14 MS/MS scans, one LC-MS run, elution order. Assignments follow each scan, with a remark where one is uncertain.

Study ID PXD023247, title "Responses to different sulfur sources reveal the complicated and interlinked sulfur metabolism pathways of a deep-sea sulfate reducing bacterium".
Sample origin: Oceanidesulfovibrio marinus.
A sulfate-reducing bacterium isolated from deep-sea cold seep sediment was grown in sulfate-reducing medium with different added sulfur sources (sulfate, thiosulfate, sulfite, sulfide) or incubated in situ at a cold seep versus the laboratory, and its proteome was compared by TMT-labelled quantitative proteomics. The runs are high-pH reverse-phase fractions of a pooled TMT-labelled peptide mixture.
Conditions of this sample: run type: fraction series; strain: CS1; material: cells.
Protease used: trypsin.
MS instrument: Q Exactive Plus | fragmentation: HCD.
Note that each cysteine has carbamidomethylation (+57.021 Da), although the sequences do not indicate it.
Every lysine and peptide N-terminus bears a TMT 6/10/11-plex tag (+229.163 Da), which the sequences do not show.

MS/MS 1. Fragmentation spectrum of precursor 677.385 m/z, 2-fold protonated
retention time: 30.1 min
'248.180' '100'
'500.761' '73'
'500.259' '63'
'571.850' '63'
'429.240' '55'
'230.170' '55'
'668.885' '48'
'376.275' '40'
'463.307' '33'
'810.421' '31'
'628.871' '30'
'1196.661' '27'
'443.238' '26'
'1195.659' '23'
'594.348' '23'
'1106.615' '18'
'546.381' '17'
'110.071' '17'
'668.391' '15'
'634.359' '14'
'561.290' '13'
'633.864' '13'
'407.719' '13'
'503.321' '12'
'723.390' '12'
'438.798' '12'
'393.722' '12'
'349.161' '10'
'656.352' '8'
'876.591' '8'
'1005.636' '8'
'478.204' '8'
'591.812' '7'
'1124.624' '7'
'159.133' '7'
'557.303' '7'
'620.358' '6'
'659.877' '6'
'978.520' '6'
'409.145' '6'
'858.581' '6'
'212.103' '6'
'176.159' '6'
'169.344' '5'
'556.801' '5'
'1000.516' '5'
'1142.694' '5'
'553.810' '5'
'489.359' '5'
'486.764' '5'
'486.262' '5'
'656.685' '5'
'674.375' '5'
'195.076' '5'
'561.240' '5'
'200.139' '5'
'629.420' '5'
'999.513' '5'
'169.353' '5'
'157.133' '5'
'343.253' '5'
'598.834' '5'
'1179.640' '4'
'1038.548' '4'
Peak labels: 376.275 y(1) +K, 343.253 b(1) +L, 668.391 precursor-H2O++, 668.885 precursor-NH3++, 230.170 tag ion
First choice: LMMASNTK (85%)
Organism: Oceanidesulfovibrio marinus

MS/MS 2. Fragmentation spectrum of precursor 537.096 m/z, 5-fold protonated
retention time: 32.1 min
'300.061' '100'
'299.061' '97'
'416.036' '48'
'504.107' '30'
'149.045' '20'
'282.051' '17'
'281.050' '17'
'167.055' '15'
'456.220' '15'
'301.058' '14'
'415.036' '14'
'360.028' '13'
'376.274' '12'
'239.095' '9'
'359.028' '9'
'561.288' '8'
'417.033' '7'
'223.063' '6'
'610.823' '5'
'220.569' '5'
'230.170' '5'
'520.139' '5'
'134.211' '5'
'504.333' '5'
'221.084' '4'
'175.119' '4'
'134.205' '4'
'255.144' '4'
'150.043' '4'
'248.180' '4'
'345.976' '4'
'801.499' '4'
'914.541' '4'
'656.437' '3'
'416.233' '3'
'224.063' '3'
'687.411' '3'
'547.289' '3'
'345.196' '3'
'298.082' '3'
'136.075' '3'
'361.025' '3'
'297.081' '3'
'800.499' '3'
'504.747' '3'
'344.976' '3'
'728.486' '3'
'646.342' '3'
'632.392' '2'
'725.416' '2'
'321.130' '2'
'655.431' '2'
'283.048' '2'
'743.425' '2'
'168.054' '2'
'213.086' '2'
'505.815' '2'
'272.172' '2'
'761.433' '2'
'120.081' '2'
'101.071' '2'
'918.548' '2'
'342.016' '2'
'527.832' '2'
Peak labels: 376.274 y(1) +K, 504.333 y(2) +Q, 632.392 y(3) +Q, 761.433 y(4) +E, 456.220 b(7)++, 504.747 b(8)++ +P, 561.288 b(9)++ +L, 610.823 b(10)++ +V, 646.342 b(11)++ +A, 743.425 y(4)-H2O, 101.071 immonium Q, 230.170 tag ion
First choice: ACAAHGNPLVAGTTGLTVEQQK (90%)
Organism: Oceanidesulfovibrio marinus

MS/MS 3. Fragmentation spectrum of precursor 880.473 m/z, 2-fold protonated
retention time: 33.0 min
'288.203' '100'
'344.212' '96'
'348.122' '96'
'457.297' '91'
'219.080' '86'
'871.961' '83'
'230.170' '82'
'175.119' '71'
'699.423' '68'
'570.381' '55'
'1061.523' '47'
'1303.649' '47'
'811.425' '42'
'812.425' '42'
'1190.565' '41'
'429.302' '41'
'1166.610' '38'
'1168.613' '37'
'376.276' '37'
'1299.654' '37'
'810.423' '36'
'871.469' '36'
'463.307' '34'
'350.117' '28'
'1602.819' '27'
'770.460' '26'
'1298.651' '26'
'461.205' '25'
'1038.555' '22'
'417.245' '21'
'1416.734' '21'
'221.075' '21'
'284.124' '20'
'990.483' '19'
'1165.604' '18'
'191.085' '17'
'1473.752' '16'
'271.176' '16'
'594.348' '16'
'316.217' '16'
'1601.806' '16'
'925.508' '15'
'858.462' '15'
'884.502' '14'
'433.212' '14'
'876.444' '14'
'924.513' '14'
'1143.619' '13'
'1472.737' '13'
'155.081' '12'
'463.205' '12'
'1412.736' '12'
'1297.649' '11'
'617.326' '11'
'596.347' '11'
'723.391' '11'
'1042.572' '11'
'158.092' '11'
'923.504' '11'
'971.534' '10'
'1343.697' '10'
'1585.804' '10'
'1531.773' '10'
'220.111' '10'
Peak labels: 175.119 y(1) +R, 288.203 y(2) +L, 417.245 y(3) +E, 617.326 y(5) +AE, 876.444 y(8) +SAT, 990.483 y(9) +N, 1061.523 y(10) +A, 1190.565 y(11) +E, 1303.649 y(12) +L, 1416.734 y(13) +I, 344.212 b(1) +N, 457.297 b(2) +I, 570.381 b(3) +L, 699.423 b(4) +E, 770.460 b(5) +A, 884.502 b(6) +N, 971.534 b(7) +S, 1042.572 b(8) +A, 1143.619 b(9) +T, 1343.697 b(11) +AE, 1472.737 b(12) +E, 158.092 y(1)-NH3, 271.176 y(2)-NH3, 316.217 a(1), 429.302 a(2), 871.469 precursor-H2O++, 871.961 precursor-NH3++, 230.170 tag ion, 1473.752 b(12) M+1
First choice: NILEANSATAEELR (99%)
Organism: Oceanidesulfovibrio marinus

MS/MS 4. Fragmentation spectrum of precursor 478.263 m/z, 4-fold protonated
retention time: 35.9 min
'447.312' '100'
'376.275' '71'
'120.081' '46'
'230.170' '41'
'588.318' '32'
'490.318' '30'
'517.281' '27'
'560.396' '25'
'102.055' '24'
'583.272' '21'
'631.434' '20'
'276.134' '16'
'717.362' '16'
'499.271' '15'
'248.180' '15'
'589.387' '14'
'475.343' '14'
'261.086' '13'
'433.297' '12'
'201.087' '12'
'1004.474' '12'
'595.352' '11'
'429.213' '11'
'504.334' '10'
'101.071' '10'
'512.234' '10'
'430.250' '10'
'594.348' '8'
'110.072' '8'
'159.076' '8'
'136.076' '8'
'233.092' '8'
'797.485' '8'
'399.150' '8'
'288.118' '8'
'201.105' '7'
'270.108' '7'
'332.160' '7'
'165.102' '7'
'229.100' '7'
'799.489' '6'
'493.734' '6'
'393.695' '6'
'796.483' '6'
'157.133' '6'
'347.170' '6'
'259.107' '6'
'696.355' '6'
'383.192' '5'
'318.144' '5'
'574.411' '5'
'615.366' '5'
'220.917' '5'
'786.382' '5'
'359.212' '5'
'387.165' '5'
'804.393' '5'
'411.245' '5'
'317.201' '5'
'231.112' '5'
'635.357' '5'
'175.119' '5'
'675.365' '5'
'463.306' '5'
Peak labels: 376.275 y(1) +K, 447.312 y(2) +A, 560.396 y(3) +L, 631.434 y(4) +A, 430.250 b(2) +AE, 517.281 b(3) +S, 588.318 b(4) +A, 717.362 b(5) +E, 804.393 b(6) +S, 1004.474 b(8) +AE, 499.271 b(3)-H2O, 786.382 b(6)-H2O, 159.076 int(SA), 201.087 int(AE), 270.108 int(ESA-H2O), 276.134 int(FQ), 288.118 int(ESA), 347.170 int(FQA), 101.071 immonium Q, 102.055 immonium E, 120.081 immonium F, 230.170 tag ion
First choice: AESAESAEFQALAK (99%)
Organism: Oceanidesulfovibrio marinus

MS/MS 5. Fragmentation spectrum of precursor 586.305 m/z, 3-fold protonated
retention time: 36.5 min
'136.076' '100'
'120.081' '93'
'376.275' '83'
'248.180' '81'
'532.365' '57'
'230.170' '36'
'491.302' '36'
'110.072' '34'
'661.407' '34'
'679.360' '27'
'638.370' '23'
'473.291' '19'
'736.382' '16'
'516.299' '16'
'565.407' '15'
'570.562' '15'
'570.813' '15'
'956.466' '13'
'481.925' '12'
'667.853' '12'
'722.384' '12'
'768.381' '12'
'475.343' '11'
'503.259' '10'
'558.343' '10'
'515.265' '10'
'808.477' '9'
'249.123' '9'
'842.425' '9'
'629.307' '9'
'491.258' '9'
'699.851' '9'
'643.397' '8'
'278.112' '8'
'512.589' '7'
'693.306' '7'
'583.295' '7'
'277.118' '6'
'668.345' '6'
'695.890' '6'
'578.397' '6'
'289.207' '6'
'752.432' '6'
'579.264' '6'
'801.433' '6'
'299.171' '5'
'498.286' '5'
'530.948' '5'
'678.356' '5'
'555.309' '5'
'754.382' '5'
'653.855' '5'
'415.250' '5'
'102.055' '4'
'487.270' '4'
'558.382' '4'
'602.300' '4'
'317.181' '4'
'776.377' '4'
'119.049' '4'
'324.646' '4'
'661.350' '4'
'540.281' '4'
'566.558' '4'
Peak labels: 376.275 y(1) +K, 491.302 y(2) +D, 638.370 y(3) +F, 801.433 y(4) +Y, 415.250 b(2) +NA, 516.299 b(3) +T, 679.360 b(4) +Y, 842.425 b(5) +Y, 956.466 b(6) +N, 473.291 y(2)-H2O, 498.286 b(3)-H2O, 661.350 b(4)-H2O, 278.112 int(YN), 120.081 immonium F, 136.076 immonium Y, 230.170 tag ion
First choice: NATYYNYFDK (99%)

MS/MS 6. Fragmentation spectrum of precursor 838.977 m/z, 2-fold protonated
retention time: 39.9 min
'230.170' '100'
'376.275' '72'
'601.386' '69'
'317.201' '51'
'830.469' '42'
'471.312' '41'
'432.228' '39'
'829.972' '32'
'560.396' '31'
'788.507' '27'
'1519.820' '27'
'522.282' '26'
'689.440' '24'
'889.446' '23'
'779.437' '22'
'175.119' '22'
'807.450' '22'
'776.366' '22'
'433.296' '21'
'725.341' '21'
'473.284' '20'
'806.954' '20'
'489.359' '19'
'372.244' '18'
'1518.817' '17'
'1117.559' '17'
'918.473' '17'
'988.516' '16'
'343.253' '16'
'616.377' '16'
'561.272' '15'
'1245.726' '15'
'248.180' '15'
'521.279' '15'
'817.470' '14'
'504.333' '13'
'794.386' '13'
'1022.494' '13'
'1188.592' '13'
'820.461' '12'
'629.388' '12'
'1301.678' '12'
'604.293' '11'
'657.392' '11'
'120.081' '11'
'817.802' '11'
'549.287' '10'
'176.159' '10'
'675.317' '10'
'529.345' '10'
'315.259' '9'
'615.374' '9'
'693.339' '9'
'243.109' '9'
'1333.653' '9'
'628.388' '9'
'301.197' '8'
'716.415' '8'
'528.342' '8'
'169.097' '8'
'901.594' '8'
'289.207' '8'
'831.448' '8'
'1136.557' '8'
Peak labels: 376.275 y(1) +K, 489.359 y(2) +L, 560.396 y(3) +A, 689.440 y(4) +E, 788.507 y(5) +V, 901.594 y(6) +I, 1245.726 y(9) +ENT, 317.201 b(1) +S, 432.228 b(2) +D, 561.272 b(3) +E, 675.317 b(4) +N, 776.366 b(5) +T, 889.446 b(6) +I, 988.516 b(7) +V, 1117.559 b(8) +E, 1188.592 b(9) +A, 1301.678 b(10) +L, 289.207 a(1), 829.972 precursor-H2O++, 830.469 precursor-NH3++, 230.170 tag ion
First choice: SDENTIVEALK (99%)
Organism: Oceanidesulfovibrio marinus

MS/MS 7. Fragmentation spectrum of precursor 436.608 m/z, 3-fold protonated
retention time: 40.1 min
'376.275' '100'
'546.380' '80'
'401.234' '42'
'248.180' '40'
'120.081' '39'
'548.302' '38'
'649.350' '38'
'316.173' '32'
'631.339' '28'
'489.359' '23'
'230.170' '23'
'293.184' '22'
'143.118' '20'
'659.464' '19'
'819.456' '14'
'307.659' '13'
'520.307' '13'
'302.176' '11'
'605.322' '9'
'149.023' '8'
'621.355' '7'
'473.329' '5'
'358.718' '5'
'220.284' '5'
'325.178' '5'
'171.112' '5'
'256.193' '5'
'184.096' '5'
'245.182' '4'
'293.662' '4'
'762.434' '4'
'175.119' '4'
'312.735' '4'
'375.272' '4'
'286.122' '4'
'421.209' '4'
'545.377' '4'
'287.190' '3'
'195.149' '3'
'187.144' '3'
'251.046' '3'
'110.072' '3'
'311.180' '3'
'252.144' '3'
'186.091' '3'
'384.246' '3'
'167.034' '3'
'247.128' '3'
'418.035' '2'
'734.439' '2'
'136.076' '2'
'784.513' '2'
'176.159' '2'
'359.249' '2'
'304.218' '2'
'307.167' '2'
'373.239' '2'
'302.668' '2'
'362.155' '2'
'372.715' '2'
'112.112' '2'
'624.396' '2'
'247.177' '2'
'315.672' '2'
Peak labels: 376.275 y(1) +K, 489.359 y(2) +I, 245.182 y(2)++, 546.380 y(3) +G, 659.464 y(4) +L, 287.190 b(1) +G, 401.234 b(2) +N, 548.302 b(3) +F, 649.350 b(4) +T, 762.434 b(5) +L, 819.456 b(6) +G, 359.249 y(1)-NH3, 631.339 b(4)-H2O, 373.239 a(2), 520.307 a(3), 621.355 a(4), 734.439 a(5), 143.118 int(LG-CO), 171.112 int(LG), 120.081 immonium F, 230.170 tag ion
First choice: GNFTLGIK (99%)
Organism: Oceanidesulfovibrio marinus

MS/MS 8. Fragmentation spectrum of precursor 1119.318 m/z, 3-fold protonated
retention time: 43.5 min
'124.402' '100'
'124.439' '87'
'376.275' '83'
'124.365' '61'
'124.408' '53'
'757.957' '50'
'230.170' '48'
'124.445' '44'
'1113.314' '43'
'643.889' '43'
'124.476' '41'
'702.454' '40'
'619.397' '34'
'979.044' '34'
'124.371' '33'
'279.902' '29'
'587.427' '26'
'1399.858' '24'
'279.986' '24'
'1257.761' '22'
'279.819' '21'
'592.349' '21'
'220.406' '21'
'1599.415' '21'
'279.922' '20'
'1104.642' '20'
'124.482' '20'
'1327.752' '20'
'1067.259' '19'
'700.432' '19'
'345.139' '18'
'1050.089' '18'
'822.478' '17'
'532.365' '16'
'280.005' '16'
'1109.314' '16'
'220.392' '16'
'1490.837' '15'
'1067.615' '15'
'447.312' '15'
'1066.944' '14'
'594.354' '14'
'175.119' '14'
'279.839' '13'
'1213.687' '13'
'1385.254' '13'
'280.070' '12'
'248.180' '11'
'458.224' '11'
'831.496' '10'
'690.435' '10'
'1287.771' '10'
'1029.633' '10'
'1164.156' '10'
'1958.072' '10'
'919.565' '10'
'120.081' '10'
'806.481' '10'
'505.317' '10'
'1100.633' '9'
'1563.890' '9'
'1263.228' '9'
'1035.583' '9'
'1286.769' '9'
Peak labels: 376.275 y(1) +K, 505.317 y(2) +E, 592.349 y(3) +S, 806.481 y(5) +TI, 919.565 y(6) +L, 1257.761 y(9) +PQI, 757.957 y(11)++ +TR, 822.478 y(12)++ +E, 979.044 y(15)++ +PSE, 1035.583 y(16)++ +I, 1164.156 y(19)++ +SAV, 1213.687 y(20)++ +V, 1263.228 y(21)++ +V, 1327.752 y(22)++ +E, 1385.254 y(23)++ +D, 587.427 b(1) +K, 702.454 b(2) +D, 831.496 b(3) +E, 1029.633 b(5) +VV, 594.354 b(7)++ +SA, 1286.769 b(8) +V, 643.889 b(8)++, 1399.858 b(9) +I, 700.432 b(9)++, 1050.089 b(15)++, 1490.837 b(23)++, 1113.314 precursor-H2O+++, 230.170 tag ion, 1287.771 b(8) M+1
First choice: KDEVVSAVIPSEETRPQILTISEK (99%)
Organism: Oceanidesulfovibrio marinus

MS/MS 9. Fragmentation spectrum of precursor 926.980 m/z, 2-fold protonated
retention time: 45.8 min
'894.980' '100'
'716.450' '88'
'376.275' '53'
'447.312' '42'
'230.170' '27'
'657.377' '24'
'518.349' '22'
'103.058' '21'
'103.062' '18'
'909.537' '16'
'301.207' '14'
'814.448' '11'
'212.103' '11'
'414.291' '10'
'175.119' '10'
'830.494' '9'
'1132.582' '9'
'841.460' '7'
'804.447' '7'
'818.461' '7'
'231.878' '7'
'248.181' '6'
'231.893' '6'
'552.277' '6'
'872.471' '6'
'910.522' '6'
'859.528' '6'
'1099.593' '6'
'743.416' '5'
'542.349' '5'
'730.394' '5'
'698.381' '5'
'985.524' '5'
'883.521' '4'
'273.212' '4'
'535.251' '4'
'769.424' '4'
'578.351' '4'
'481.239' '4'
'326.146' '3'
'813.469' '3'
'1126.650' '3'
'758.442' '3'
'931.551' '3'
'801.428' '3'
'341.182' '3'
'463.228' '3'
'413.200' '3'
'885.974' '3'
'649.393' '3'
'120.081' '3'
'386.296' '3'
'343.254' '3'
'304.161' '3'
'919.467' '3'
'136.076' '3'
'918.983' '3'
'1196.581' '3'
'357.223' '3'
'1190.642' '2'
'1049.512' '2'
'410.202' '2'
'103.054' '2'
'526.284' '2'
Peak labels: 175.119 y(1) +R, 1049.512 y(9), 1196.581 y(10) +F, 301.207 b(1) +A, 414.291 b(2) +I, 542.349 b(3) +Q, 657.377 b(4) +D, 804.447 b(5) +F, 1132.582 y(10)-CH4SO, 273.212 a(1), 386.296 a(2), 894.980 precursor-CH4SO++, 120.081 immonium F, 230.170 tag ion
First choice: AIQDFPM(ox)TGLEVMR (50%); else AIQDFPMTGLEVM(ox)R (40%)
The fragments leave the site open.
Organism: Oceanidesulfovibrio marinus

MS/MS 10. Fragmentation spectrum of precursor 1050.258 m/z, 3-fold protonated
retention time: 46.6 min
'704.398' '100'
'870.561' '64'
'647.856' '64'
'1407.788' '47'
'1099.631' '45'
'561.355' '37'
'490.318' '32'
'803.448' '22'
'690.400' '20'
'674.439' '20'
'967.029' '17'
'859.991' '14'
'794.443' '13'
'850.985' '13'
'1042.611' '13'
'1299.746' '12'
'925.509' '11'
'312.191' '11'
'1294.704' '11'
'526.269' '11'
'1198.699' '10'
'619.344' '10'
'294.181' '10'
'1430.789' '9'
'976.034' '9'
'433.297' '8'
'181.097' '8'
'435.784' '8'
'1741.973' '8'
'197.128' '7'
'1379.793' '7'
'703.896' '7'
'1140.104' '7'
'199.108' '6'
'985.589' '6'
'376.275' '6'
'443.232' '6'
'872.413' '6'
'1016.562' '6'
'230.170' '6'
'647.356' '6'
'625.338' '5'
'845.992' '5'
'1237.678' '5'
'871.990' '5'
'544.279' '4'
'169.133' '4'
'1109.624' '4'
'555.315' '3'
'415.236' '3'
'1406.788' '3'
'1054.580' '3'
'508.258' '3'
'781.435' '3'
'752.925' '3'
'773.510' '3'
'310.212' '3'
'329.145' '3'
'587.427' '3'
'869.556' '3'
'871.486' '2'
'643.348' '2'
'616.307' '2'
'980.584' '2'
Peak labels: 376.275 y(1) +K, 433.297 y(2) +G, 490.318 y(3) +G, 561.355 y(4) +A, 674.439 y(5) +I, 773.510 y(6) +V, 870.561 y(7) +P, 435.784 y(7)++, 985.589 y(8) +D, 1042.611 y(9) +G, 1099.631 y(10) +G, 1198.699 y(11) +V, 1299.746 y(12) +T, 1430.789 y(13) +M, 1741.973 y(16) +PTI, 871.486 y(16)++, 587.427 b(1) +K, 980.584 b(4) +YTE, 1109.624 b(5) +E, 555.315 b(5)++, 1237.678 b(6) +Q, 619.344 b(6)++, 1294.704 b(7) +G, 647.856 b(7)++, 1407.788 b(8) +I, 704.398 b(8)++, 752.925 b(9)++ +P, 803.448 b(10)++ +T, 859.991 b(11)++ +I, 925.509 b(12)++ +M, 976.034 b(13)++ +T, 1140.104 b(17)++, 794.443 b(10)-H2O++, 850.985 b(11)-H2O++, 967.029 b(13)-H2O++, 1016.562 b(14)-H2O++, 1379.793 a(8), 169.133 int(PV-CO), 181.097 int(PT-H2O), 197.128 int(PV), 199.108 int(PT), 294.181 int(IPT-H2O), 310.212 int(PVI), 312.191 int(IPT), 329.145 int(VGGD), 443.232 int(PTIM), 544.279 int(PTIMT), 643.348 int(PTIMTV), 230.170 tag ion, 871.990 y(16)++ M+1
First choice: KYTEEQGIPTIMTVGGDPVIAGGK (99%)

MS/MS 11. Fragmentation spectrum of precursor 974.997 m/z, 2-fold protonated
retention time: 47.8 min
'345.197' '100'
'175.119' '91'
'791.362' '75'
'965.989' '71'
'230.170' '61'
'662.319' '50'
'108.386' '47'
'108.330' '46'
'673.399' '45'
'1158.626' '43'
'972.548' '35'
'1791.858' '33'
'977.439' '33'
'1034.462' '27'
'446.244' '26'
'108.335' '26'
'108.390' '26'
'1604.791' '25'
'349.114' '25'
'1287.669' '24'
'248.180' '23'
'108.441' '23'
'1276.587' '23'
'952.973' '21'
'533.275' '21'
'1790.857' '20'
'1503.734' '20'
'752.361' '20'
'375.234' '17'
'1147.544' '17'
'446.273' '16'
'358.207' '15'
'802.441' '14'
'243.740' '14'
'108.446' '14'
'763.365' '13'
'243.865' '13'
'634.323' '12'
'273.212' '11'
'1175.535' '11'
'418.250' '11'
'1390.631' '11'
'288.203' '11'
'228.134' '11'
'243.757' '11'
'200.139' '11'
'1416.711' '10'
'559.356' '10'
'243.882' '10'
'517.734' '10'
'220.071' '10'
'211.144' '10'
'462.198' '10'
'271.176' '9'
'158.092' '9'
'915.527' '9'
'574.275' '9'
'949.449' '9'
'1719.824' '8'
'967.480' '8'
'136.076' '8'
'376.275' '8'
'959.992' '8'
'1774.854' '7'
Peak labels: 175.119 y(1) +R, 288.203 y(2) +L, 375.234 y(3) +S, 446.273 y(4) +A, 559.356 y(5) +L, 673.399 y(6) +N, 802.441 y(7) +E, 915.527 y(8) +L, 972.548 y(9) +G, 1158.626 y(10) +W, 1287.669 y(11) +E, 1416.711 y(12) +E, 1604.791 y(14) +TS, 345.197 b(1) +D, 446.244 b(2) +T, 533.275 b(3) +S, 662.319 b(4) +E, 791.362 b(5) +E, 977.439 b(6) +W, 1034.462 b(7) +G, 1147.544 b(8) +L, 1276.587 b(9) +E, 1390.631 b(10) +N, 1774.854 b(14), 158.092 y(1)-NH3, 271.176 y(2)-NH3, 358.207 y(3)-NH3, 418.250 a(2), 634.323 a(4), 763.365 a(5), 949.449 a(6), 965.989 precursor-H2O++, 200.139 int(NL-CO), 228.134 int(NL), 230.170 tag ion
First choice: DTSEEWGLENLASLR (99%)
Organism: Oceanidesulfovibrio marinus

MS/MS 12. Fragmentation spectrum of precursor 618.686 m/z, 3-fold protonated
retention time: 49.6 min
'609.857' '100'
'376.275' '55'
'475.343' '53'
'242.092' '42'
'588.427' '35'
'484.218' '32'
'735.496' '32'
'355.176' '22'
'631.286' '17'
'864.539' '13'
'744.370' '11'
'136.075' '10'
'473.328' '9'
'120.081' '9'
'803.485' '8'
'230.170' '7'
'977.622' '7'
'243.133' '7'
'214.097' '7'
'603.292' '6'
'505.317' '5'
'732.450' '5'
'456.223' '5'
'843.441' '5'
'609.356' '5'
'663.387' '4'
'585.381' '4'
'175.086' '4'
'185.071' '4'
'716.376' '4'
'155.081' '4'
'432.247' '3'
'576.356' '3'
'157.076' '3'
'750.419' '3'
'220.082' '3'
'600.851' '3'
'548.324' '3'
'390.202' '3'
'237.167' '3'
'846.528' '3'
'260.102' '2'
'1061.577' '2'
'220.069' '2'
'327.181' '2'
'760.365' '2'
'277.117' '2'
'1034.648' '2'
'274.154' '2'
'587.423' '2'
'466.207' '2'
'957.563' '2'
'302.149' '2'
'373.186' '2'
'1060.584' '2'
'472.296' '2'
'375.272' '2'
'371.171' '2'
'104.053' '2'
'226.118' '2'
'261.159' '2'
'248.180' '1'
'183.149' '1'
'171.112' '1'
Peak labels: 376.275 y(1) +K, 505.317 y(2) +E, 576.356 y(3) +A, 663.387 y(4) +S, 750.419 y(5) +S, 472.296 b(2) +EL, 585.381 b(3) +I, 732.450 b(4) +F, 803.485 b(5) +A, 957.563 b(7) +PG, 120.081 immonium F, 230.170 tag ion
First choice: ELIFAPGFSSAEK (99%)
Organism: Oceanidesulfovibrio marinus

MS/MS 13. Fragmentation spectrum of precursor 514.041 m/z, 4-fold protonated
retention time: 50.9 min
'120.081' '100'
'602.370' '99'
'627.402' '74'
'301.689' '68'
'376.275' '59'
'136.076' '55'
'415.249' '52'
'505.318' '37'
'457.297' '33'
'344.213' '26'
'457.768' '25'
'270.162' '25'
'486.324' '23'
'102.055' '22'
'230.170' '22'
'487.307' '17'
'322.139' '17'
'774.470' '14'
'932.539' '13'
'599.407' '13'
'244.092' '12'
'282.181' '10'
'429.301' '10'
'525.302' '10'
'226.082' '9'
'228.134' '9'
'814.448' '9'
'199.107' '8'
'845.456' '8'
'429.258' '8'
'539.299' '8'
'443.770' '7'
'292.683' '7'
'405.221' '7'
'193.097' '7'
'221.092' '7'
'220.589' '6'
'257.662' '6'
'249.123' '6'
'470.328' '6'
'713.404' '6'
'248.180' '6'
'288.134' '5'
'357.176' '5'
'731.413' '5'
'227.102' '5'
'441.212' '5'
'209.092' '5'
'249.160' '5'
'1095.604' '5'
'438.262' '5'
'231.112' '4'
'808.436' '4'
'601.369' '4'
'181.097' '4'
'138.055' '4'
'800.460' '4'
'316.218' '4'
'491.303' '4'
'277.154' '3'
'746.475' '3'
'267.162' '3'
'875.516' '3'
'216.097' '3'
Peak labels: 376.275 y(1) +K, 505.318 y(2) +E, 602.370 y(3) +P, 301.689 y(3)++, 731.413 y(4) +E, 845.456 y(5) +N, 344.213 b(1) +N, 457.297 b(2) +L, 627.402 b(4) +GL, 774.470 b(5) +F, 875.516 b(6) +T, 932.539 b(7) +G, 1095.604 b(8) +Y, 487.307 y(2)-H2O, 292.683 y(3)-H2O++, 713.404 y(4)-H2O, 316.218 a(1), 429.301 a(2), 486.324 a(3), 599.407 a(4), 746.475 a(5), 193.097 int(GY-CO), 199.107 int(EP-CO), 209.092 int(EP-H2O), 216.097 int(NE-CO), 221.092 int(GY), 226.082 int(NE-H2O), 227.102 int(EP), 228.134 int(LN), 231.112 int(FT-H2O), 244.092 int(NE), 249.123 int(FT), 249.160 int(YL-CO), 277.154 int(YL), 322.139 int(TGY), 357.176 int(LNE), 102.055 immonium E, 120.081 immonium F, 136.076 immonium Y, 230.170 tag ion
First choice: NLGLFTGYLNEPEK (99%)

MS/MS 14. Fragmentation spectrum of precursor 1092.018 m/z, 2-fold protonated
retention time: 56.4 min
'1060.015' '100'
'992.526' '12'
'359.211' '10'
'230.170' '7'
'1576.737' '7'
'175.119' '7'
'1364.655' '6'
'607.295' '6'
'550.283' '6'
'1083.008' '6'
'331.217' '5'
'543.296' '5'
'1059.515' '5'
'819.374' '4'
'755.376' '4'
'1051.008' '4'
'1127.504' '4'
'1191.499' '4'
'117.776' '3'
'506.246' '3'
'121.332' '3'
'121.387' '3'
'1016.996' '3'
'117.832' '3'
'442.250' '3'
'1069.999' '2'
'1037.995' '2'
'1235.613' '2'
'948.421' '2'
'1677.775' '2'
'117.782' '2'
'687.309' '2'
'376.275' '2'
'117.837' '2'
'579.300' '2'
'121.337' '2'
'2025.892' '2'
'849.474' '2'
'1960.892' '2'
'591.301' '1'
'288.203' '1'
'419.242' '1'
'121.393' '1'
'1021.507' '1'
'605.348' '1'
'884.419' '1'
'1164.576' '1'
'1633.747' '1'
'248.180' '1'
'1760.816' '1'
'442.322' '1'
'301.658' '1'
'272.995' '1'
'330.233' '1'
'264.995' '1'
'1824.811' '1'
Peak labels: 175.119 y(1) +R, 288.203 y(2) +L, 419.242 y(3) +M, 550.283 y(4) +M, 992.526 y(8), 1164.576 y(10) +GD, 1235.613 y(11) +A, 1364.655 y(12) +E, 1576.737 y(14) +PD, 1677.775 y(15) +T, 1824.811 y(16) +M(ox), 359.211 b(1) +E, 506.246 b(2) +M(ox), 607.295 b(3) +T, 819.374 b(5) +PD, 948.421 b(6) +E, 1191.499 b(9) +AGD, 1633.747 b(13), 1760.816 y(16)-CH4SO, 442.250 b(2)-CH4SO, 543.296 b(3)-CH4SO, 755.376 b(5)-CH4SO, 884.419 b(6)-CH4SO, 1127.504 b(9)-CH4SO, 331.217 a(1), 579.300 a(3), 1060.015 precursor-CH4SO++, 1083.008 precursor-H2O++, 230.170 tag ion
First choice: EM(ox)TPDEAGDSLLEMMLR (99%)
Organism: Oceanidesulfovibrio marinus